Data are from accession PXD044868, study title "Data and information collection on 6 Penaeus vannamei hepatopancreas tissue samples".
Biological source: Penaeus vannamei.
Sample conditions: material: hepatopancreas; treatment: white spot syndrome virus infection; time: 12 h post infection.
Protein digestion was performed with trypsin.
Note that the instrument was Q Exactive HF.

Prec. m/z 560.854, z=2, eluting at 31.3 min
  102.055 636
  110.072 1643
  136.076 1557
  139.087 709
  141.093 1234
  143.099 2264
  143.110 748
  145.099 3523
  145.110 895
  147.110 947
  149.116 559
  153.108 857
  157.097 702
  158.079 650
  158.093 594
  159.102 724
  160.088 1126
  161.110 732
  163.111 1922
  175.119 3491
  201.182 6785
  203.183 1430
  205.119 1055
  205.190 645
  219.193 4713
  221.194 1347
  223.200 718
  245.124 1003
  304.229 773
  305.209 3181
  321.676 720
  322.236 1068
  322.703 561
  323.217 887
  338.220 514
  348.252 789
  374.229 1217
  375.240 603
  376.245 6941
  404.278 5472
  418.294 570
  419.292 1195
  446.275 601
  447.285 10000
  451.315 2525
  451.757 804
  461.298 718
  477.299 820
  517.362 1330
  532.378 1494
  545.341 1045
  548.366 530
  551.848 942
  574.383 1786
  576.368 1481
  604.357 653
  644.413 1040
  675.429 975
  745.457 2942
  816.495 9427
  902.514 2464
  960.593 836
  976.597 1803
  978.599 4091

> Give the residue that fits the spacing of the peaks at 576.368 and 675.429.
The spacing comes out at 99.061. That corresponds to valine (V), residue mass 99.068.

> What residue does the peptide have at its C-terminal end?
That is arginine (R).

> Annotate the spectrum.
175.119 (y1 +R); 375.240 (y3 +LS); 446.275 (y4 +A); 545.341 (y5 +V); 644.413 (y6 +V); 322.703 (y6²⁺); 745.457 (y7 +T); 376.245 (b1 +(itraq8)-A); 477.299 (b2 +T); 576.368 (b3 +V); 675.429 (b4 +V); 158.093 (y1-NH3); 245.124 (y2-NH3); 348.252 (a1); 548.366 (a3); 551.848 (prec-H2O²⁺)

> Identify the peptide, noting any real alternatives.
  (itraq8)-ATVVALSR (secure)

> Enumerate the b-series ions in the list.
b1, b2, b3 and b4.